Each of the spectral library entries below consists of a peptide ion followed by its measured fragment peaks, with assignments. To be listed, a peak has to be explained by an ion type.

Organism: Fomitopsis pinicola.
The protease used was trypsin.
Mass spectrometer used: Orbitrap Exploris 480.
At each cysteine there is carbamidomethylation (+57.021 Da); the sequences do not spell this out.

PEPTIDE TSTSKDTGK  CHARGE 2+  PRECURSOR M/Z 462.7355
129.102 649 y1-H2O
147.114 557 y1
161.092 999 a2
189.087 752 b2
305.182 475 y3
368.695 296 y7^2
412.215 391 y8^2
548.304 404 y5
635.338 674 y6
736.384 941 y7
Chance of being right: 0.99

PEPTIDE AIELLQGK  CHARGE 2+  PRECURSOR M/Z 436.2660
129.102 954 y1-H2O
130.086 31 y1-NH3
147.113 36 y1
157.133 999 a2
185.128 180 b2
204.134 166 y2
315.165 151 y3-NH3
332.191 192 y3
355.233 44 internal-LLQ
445.274 148 y4
558.364 147 y5
669.402 70 y6-H2O
687.405 306 y6
Chance of being right: 0.99

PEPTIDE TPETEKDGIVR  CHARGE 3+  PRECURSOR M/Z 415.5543
157.108 137 y1-H2O
158.093 241 y1-NH3
171.113 235 a2
175.119 999 y1
199.108 352 b2
274.187 220 y2
344.211 85 y6^2
381.872 404 y10^3
387.272 73 y3
399.726 88 y7-H2O^2
408.734 61 y7^2
444.294 714 y4
459.256 343 y8^2
514.774 288 y9-H2O^2
523.779 264 y9^2
541.311 373 y5-H2O
559.320 466 y5
572.302 368 y10^2
687.412 291 y6
816.455 150 y7
917.506 160 y8
Chance of being right: 0.99